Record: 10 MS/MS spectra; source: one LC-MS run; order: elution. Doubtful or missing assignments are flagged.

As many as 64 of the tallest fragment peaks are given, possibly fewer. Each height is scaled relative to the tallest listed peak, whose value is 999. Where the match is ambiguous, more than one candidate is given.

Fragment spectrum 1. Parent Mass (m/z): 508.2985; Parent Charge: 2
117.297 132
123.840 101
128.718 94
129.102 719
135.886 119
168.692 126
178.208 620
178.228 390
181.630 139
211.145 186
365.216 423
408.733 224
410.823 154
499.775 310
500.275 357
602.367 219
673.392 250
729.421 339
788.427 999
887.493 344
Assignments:
mz,ion
602.367,y5
673.392,y6
788.427,y7
887.493,y8
129.102,y1-H2O
211.145,b2-NH3
499.775,parent-NH3 2+
500.275,parent-NH3 2+ iso1
Sequence: KVDAGGK(+114.04)VK [highly likely, 85%]; or KVDAGGKVK(+114.04) [less likely, 10%]
The fragments leave the site open.

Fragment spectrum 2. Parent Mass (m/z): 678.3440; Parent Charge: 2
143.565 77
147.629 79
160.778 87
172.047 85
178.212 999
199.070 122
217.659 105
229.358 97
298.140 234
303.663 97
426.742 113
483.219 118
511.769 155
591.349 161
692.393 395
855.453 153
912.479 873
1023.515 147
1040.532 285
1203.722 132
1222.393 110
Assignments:
mz,ion
591.349,y4
692.393,y5
855.453,y6
912.479,y7
1040.532,y8
1023.515,y8-NH3
511.769,y8-H2O 2+
199.070,b2-H2O
298.140,b3-H2O
483.219,b5-H2O
Sequence: ESVQGYTTK(+114.04)TK [more likely than not, 80%]; or ESVQGYTTKTK(+114.04) [less likely, 20%]
The fragments leave the site open.

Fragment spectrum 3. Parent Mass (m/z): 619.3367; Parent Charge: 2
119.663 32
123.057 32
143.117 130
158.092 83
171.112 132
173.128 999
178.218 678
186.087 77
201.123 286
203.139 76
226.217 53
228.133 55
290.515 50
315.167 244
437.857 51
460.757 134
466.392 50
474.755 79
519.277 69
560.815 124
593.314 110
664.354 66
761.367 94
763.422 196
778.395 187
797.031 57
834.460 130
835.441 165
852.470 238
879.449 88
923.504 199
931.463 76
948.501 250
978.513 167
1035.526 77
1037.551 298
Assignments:
mz,ion
923.504,y7
1037.551,y8
519.277,y8 2+
201.123,b2
315.167,b3
173.128,a2
Sequence: VTNHPSNKVK(+114.04) [less likely, 35%]; or VTNHPSNK(+114.04)VK [less likely, 25%]
The fragments leave the site open.

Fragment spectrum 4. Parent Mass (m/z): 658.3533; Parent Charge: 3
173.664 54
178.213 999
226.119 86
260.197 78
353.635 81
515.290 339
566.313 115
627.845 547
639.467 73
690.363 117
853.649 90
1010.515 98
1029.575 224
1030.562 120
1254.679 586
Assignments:
mz,ion
1029.575,y8
515.290,y8 2+
1254.679,y10
627.845,y10 2+
226.119,int PQ
Sequence: GIFGSSAVPQPK(+114.04)ETVVSR [about even, 60%]

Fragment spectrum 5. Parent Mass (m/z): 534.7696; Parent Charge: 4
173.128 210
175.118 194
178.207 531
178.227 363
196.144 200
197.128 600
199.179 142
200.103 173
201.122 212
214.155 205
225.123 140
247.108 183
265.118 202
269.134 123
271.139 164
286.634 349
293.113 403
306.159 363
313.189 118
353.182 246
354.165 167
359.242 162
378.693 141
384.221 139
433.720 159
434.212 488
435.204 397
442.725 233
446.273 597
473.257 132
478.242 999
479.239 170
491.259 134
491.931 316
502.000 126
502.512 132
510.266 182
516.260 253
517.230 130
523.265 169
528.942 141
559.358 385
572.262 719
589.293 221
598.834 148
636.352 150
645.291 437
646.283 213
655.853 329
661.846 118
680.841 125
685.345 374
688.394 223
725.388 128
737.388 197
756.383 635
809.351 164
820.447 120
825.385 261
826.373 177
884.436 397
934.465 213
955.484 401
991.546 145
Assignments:
mz,ion
175.118,y1
306.159,y2
435.204,y3
572.262,y4
286.634,y4 2+
685.345,y5
756.383,y6
378.693,y6 2+
884.436,y7
442.725,y7 2+
955.484,y8
478.242,y8 2+
655.853,y10 2+
737.388,y11 2+
491.931,y11 3+
589.293,y13 3+
826.373,b6
433.720,y7-H2O 2+
434.212,y7-NH3 2+
225.123,b2-NH3
353.182,b3-H2O
354.165,b3-NH3
517.230,b4-NH3
645.291,b5-H2O
646.283,b5-NH3
809.351,b6-NH3
214.155,a2
200.103,int AQ
265.118,int EY-CO
271.139,int AQA
293.113,int EY
313.189,int LAQ
Sequence: QIEYEYK(+114.04)LAQALHEMR [almost certain, 99%]

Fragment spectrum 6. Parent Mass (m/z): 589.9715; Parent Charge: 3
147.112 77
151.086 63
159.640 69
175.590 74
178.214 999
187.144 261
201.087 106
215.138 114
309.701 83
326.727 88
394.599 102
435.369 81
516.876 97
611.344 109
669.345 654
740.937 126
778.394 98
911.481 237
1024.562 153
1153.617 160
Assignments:
mz,ion
147.112,y1
669.345,y5
911.481,y6
1024.562,y7
1153.617,y8
215.138,b2
187.144,a2
201.087,int AE
Sequence: LTAEAEELK(+114.04)PFFMK [highly likely, 90%]

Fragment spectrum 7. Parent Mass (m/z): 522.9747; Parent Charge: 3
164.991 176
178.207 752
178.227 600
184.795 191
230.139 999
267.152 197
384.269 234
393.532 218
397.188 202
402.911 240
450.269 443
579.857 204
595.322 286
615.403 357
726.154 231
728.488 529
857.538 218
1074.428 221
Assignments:
mz,ion
615.403,y5
728.488,y6
857.538,y7
595.322,b4-H2O
Sequence: EK(+114.04)IQPEILELIK [highly likely, 90%]

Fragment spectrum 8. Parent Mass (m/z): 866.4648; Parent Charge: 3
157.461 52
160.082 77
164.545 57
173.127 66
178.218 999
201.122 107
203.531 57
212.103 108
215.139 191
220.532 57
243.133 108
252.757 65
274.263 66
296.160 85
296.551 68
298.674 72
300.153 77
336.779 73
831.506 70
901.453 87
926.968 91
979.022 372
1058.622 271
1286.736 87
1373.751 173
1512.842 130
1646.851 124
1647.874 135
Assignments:
mz,ion
831.506,y6
1058.622,y9
1286.736,y11
1373.751,y12
1646.851,y14
979.022,y17 2+
243.133,b2
296.160,b3-H2O
215.139,a2
300.153,int AID
Sequence: EIAIDVPNVSWSDIGGLESIK(+114.04)LK [highly likely, 85%]; or EIAIDVPNVSWSDIGGLESIKLK(+114.04) [less likely, 5%]
The fragments leave the site open.

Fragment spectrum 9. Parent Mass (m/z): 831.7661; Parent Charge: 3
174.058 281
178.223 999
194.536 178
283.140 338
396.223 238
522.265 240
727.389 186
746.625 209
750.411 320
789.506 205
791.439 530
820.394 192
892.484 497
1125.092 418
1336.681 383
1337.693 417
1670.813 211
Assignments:
mz,ion
522.265,y4
791.439,y7
396.223,y7 2+
892.484,y8
1336.681,y11
1125.092,y20 2+
174.058,b1
283.140,int PGQ
1337.693,y11 iso1
Sequence: (+42.01)-MAPGQLALFSVSDK(+114.04)TGLVEFAR [highly likely, 90%]

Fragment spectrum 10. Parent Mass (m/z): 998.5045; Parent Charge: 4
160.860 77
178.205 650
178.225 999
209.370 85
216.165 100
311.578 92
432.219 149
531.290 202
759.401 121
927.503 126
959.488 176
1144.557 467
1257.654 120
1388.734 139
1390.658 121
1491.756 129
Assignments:
mz,ion
432.219,y3
531.290,y4
759.401,y6
959.488,y8
1144.557,y10
1257.654,y11
Sequence: IAK(+114.04)ASGATILSTLANLEGEETFEAAMLGQAEEVVQER [about even, 60%]

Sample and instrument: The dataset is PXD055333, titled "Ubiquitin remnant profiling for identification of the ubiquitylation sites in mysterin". The sample under study is from Homo sapiens. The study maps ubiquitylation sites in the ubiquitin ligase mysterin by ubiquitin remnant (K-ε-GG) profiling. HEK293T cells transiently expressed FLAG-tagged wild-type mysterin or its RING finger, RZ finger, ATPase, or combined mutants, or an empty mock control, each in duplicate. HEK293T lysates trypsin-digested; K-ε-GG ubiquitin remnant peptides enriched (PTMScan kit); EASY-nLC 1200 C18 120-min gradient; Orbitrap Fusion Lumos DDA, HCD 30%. The enzyme used for digestion was trypsin. The measurements used Orbitrap Fusion Lumos as the mass spectrometer and HCD for fragmentation.